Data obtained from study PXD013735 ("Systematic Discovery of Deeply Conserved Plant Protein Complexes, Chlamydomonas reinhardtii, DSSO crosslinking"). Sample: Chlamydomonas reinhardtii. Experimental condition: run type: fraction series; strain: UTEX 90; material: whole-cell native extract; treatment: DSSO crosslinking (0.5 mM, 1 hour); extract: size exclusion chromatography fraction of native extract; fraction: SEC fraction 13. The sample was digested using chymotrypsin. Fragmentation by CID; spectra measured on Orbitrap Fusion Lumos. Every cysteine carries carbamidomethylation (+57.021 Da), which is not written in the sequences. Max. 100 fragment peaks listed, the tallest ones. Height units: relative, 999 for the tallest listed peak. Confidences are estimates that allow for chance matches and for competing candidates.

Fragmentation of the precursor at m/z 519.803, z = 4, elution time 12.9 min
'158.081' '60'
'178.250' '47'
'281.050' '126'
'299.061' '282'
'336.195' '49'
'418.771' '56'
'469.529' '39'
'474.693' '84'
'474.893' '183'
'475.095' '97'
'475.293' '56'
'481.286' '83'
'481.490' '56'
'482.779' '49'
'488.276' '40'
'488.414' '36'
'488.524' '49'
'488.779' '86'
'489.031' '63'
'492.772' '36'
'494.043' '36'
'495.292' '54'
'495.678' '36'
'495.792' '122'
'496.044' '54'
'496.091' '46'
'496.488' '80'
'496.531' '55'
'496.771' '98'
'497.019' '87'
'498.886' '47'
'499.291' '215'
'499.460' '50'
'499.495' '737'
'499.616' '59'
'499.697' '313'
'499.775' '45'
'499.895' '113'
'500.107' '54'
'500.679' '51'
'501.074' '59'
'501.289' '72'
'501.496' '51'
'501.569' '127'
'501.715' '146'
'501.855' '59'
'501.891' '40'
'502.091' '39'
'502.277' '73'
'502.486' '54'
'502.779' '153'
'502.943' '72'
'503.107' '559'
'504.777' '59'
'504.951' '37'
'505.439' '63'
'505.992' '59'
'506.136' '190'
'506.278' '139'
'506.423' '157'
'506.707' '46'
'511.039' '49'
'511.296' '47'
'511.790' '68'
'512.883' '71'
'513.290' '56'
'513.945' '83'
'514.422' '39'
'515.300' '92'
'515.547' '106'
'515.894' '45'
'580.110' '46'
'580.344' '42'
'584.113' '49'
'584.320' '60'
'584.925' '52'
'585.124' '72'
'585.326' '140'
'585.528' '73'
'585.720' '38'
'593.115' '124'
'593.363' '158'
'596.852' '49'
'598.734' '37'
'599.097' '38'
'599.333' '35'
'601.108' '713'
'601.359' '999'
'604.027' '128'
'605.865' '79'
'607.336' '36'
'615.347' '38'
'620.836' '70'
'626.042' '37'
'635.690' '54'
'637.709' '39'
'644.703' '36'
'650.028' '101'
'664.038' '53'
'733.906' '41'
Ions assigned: {"580.34": "y5", "418.77": "y7^2+", "499.29": "b8^2+", "620.84": "b10^2+", "604.03": "b15^3+", "637.71": "b16^3+", "481.29": "b4-NH3", "515.30": "parent-H2O^4+", "515.55": "parent-NH3^4+"}
Sequence: VRNKIKEENEKKKGKTF
Posterior probability: 0.40